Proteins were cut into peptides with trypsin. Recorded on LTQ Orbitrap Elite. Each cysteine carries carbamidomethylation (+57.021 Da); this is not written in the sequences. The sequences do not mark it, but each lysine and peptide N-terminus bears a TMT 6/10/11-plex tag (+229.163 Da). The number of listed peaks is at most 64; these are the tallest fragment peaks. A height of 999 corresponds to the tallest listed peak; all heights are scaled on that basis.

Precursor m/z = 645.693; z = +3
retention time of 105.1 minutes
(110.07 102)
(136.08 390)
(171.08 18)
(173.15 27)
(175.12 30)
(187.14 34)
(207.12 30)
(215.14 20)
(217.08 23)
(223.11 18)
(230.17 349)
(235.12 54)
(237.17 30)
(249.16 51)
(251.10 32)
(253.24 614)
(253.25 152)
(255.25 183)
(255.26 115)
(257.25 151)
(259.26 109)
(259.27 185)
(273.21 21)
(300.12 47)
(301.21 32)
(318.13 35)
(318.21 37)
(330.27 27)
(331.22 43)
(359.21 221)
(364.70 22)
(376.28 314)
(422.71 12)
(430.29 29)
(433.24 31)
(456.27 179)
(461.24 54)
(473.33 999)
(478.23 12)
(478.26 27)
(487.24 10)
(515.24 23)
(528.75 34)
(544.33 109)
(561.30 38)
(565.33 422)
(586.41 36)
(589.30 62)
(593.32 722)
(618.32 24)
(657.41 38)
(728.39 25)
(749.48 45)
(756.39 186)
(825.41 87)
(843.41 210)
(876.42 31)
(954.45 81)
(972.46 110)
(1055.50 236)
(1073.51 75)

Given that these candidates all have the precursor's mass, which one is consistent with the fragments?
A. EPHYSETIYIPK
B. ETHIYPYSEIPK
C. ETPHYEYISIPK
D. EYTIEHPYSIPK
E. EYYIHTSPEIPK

Option A: EPHYSETIYIPK. Matched ions (b and y): 12 for A, 5 for B, 5 for C, 5 for D and 5 for E.

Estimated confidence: 0.99
Peak assignments:
110.07 imm. H
136.08 imm. Y
187.14 internal-TI-CO
207.12 internal-PH-CO
215.14 internal-TI
217.08 internal-SE
223.11 internal-YS-CO
230.17 tag ion
235.12 internal-PH
237.17 y2 2+
251.10 internal-YS
300.12 internal-SET-H2O
318.13 internal-SET
331.22 a1
359.21 b1
376.28 y1
456.27 b2
473.33 y2
565.33 a3
586.41 y3
593.32 b3
728.39 a4
749.48 y4
756.39 b4
825.41 b5-H2O
843.41 b5
954.45 b6-H2O
972.46 b6
1055.50 b7-H2O
1073.51 b7